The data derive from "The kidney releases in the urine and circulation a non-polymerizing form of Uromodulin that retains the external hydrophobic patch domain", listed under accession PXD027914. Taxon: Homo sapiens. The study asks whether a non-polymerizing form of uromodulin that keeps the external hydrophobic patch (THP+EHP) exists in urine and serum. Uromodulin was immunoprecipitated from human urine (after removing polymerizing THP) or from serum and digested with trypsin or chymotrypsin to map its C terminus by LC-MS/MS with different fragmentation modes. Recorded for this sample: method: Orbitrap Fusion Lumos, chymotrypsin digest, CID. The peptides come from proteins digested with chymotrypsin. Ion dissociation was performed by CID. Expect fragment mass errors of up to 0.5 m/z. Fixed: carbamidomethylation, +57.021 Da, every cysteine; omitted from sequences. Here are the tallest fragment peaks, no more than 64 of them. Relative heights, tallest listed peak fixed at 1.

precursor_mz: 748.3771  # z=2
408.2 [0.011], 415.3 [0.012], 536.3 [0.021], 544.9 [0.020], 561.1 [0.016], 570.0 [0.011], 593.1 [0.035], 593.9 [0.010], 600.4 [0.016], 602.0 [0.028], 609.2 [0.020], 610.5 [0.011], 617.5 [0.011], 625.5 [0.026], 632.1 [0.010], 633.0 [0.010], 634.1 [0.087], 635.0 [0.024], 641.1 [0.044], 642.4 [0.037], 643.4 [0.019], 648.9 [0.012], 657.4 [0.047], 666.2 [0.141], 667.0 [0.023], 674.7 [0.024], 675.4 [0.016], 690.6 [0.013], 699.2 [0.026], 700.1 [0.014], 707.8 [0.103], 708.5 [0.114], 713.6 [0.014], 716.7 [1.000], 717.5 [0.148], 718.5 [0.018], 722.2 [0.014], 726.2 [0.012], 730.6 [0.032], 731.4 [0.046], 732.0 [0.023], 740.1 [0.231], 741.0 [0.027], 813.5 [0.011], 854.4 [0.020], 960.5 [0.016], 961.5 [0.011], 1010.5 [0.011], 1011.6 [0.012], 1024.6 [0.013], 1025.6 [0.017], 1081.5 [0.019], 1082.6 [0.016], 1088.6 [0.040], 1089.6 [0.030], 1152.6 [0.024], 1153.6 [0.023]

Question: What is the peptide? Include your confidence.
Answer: SQKAARNGM(ox)KNQF (confidence 99%)

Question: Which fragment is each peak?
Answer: b12(2+) or y5-NH3 666.2, y11(2+) 641.1, b10 1088.6, b6 642.4, b10 M+1 1089.6, b6-NH3 625.5, y10 1152.6, y4 536.3, b6 M+1 643.4